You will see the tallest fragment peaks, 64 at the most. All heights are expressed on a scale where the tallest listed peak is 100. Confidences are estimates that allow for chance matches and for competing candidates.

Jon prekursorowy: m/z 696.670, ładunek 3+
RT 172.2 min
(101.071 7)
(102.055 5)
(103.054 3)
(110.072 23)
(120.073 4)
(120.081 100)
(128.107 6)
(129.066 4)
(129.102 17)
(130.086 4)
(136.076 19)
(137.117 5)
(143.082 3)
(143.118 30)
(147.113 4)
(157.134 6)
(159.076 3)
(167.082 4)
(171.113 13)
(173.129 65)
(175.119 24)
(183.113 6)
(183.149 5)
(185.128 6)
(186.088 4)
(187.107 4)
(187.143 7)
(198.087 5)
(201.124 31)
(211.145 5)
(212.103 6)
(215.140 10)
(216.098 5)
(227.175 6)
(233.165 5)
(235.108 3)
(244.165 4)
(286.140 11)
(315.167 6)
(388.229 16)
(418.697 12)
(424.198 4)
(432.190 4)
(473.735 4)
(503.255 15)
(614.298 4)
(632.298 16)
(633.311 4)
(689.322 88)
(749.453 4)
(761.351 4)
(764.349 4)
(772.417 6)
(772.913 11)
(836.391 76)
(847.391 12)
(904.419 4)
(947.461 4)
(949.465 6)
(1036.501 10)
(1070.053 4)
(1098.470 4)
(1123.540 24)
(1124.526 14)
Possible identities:
1) TVNTFSQ(deam)SVSSLFGEDNVR, probability 55%
2) TVNTFSQSVSSLFGEDNVR at M+1, probability 35%
The extra dalton could be deamidation or an isotope peak.
Measured neutral mass: 2086.988 Da
Explained peaks, taking the likeliest candidate:
(101.071 7) "unknown"
(102.055 5) "imm(E)"
(103.054 3) "unknown"
(110.072 23) "unknown"
(120.073 4) "unknown"
(120.081 100) "imm(F)"
(128.107 6) "unknown"
(129.066 4) "unknown"
(129.102 17) "unknown"
(130.086 4) "unknown"
(136.076 19) "unknown"
(137.117 5) "unknown"
(143.082 3) "unknown"
(143.118 30) "unknown"
(147.113 4) "unknown"
(157.134 6) "unknown"
(159.076 3) "unknown"
(167.082 4) "unknown"
(171.113 13) "unknown"
(173.129 65) "a2"
(175.119 24) "y1"
(183.113 6) "b2-H2O"
(183.149 5) "unknown"
(185.128 6) "unknown"
(186.088 4) "unknown"
(187.107 4) "int. SV"
(187.143 7) "unknown"
(198.087 5) "int. NT-H2O"
(201.124 31) "b2"
(211.145 5) "unknown"
(212.103 6) "unknown"
(215.140 10) "unknown"
(216.098 5) "int. NT"
(227.175 6) "unknown"
(233.165 5) "unknown"
(235.108 3) "int. FS"
(244.165 4) "unknown"
(286.140 11) "unknown"
(315.167 6) "b3"
(388.229 16) "y3"
(418.697 12) "y7^2+"
(424.198 4) "unknown"
(432.190 4) "unknown"
(473.735 4) "unknown"
(503.255 15) "y4"
(614.298 4) "y5-H2O"
(632.298 16) "y5"
(633.311 4) "unknown"
(689.322 88) "y6"
(749.453 4) "unknown"
(761.351 4) "b7-H2O"
(764.349 4) "unknown"
(772.417 6) "unknown"
(772.913 11) "unknown"
(836.391 76) "y7"
(847.391 12) "unknown"
(904.419 4) "unknown"
(947.461 4) "b9-H2O"
(949.465 6) "y8"
(1036.501 10) "y9"
(1070.053 4) "unknown"
(1098.470 4) "unknown"
(1123.540 24) "y10"
(1124.526 14) "unknown"

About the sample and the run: Sample source (organism): Homo sapiens. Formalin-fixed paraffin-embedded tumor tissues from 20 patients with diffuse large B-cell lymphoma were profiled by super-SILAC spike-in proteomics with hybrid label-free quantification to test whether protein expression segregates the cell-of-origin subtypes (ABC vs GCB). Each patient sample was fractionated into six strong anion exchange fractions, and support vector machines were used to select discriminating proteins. Conditions of this sample: material: formalin-fixed paraffin-embedded tumor tissue; clinical group: diffuse large B-cell lymphoma; mixed: patient tumor and super-SILAC cell line standard; extract: tryptic peptides, strong anion exchange fractionation. The proteins were cleaved with trypsin. Tandem mass spectra were obtained by HCD.